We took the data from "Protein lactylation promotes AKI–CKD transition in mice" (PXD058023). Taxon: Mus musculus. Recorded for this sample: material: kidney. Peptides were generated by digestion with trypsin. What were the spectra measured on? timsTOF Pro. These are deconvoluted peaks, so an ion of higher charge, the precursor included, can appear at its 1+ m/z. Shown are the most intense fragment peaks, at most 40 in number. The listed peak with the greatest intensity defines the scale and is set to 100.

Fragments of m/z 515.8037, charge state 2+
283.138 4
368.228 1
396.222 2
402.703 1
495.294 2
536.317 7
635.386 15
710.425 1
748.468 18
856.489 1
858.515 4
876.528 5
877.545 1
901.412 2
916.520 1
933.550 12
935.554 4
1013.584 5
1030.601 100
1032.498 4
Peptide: PGQIVK[hydroxyisobutyryl]FR (90%)
Mods: hydroxyisobutyrylation on K6
Mass error: -4.1 ppm
Explained intensity: 89%
Bonds covered: 6 of 7
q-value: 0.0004
Measured neutral mass: 1029.593 Da
Ion assignments: b3 283.138, a4 368.228, b4 396.222, b5 495.294, y3 536.317, y4 635.386, y5 748.468, b7 856.489, y6 876.528, y7-NH3 916.520, y7 933.550, p 1030.601